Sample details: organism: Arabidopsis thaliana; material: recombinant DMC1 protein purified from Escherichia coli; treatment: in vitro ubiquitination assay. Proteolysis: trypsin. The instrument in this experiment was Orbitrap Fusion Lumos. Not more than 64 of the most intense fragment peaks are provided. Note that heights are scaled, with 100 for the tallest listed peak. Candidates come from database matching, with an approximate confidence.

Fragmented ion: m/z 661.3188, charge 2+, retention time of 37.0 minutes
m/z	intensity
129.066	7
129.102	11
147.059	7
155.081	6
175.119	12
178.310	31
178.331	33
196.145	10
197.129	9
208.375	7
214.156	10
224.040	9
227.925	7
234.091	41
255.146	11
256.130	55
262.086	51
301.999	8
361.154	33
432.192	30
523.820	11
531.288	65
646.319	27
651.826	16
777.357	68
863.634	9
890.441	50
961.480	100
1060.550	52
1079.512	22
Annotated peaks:
mz,ion
175.119,y1 +R
531.288,y5
646.319,y6 +D
777.357,y7 +M
890.441,y8 +I
961.480,y9 +A
1060.550,y10 +V
262.086,b2 +SC(pam)
361.154,b3 +V
432.192,b4 +A
255.146,y2-NH3
234.091,a2
Best match: SC(pam)VAIMDGTTPR
Chance of being right: 99%
Modified residues: propionamide on C2
Elemental formula: C53H92N16O19S2
Theoretical neutral mass: 1320.6166 Da
Mass error: +4.9 ppm
Intensity explained: 67%
Bonds covered: 7 of 11